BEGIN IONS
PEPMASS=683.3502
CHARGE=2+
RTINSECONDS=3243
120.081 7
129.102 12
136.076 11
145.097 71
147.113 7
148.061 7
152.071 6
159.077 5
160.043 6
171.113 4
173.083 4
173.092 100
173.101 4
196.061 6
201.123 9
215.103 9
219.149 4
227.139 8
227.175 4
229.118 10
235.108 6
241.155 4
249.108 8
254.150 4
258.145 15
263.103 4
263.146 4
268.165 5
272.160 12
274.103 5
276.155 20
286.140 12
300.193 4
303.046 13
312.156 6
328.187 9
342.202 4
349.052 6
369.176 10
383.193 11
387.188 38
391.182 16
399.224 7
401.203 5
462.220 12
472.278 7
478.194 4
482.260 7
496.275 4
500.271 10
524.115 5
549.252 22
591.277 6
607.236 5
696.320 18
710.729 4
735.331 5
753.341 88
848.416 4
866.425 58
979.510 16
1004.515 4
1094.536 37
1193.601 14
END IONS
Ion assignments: [(129.102, "y1-H2O"), (136.076, "imm(Y)"), (147.113, "y1"), (201.123, "a2"), (229.118, "b2"), (254.150, "int ITG-H2O"), (272.160, "int ITG"), (312.156, "b3-H2O"), (369.176, "b4-H2O"), (387.188, "b4"), (472.278, "a5"), (478.194, "int GQEY"), (482.260, "b5-H2O"), (500.271, "b5"), (735.331, "y6-H2O"), (753.341, "y6"), (848.416, "y7-H2O"), (866.425, "y7"), (979.510, "y8")]
Proposed peptide: DITGLLEGQEYK, leaning; alternatively DITGLLEGQYEK, doubtful
The order of two neighbouring residues is in doubt.
Observed mass: 1364.686 Da

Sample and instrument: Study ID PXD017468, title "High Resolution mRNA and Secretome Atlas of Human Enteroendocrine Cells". In terms of species, the sample is from Homo sapiens. Sample conditions: material: organoid conditioned medium; treatment: forskolin; dose: 10 µM; time: 24 h secretion after 5 days differentiation; extract: 10 kDa filtrate, endogenous peptides. Digestion enzyme: trypsin. Note that the data were acquired on Q Exactive HF with HCD fragmentation.